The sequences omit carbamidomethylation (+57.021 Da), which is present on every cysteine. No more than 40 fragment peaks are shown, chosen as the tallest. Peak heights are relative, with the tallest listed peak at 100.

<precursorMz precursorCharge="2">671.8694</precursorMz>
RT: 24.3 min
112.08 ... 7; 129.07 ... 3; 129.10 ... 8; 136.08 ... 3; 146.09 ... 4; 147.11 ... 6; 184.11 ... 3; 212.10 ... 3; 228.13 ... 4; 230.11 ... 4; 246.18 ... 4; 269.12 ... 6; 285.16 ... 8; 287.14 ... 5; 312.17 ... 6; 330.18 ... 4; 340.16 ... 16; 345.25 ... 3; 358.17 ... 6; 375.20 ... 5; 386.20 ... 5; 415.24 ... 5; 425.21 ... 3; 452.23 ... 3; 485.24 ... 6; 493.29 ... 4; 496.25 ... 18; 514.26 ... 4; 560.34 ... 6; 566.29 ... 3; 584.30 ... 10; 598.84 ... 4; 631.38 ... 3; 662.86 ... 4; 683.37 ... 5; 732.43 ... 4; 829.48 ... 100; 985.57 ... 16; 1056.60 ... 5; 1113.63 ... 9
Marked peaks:
y8+ 829.48
b6-H2O+ 496.25
y9+ 985.57
b5-H2O+ 340.16
internal PTASQV 584.30
y11+ 1113.63
internal GAK[Formyl] 285.16
y1-H2O+ 129.10
y1+ 147.11
internal PTASQ 485.24
b4-H2O+ 269.12
y5+ 560.34
b5+ 358.17
y10+ 1056.60
b4+ 287.14
y8++ 415.24
internal TGAK[Formyl] 386.20
b6+ 514.26
b3+ 230.11
y2+ 246.18
a5+ 330.18
internal AK[Formyl] 228.13
precursor-H2O++ 662.86
y12-H2O++ 598.84
y9++ 493.29
y7+ 732.43
y6+ 631.38
b2+ 129.07
y3+ 345.25
b3-H2O+ 212.10
Likeliest peptide: AGTGAK[Formyl]PTASQVVK
Certainty: high, 90%
Mods: formylation on K6 | Theoretical neutral mass: 1341.7252 Da | Mass error: -0.7 ppm | Matched intensity: 87% | Bonds covered: 11 of 13 | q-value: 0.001 | Observed mass: 1341.724 Da

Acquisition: Species of origin: Prevotella intermedia ATCC 25611 = DSM 20706. Recorded for this sample: strain: ATCC 25611. Digested with trypsin. MS/MS acquired on Orbitrap Fusion Lumos.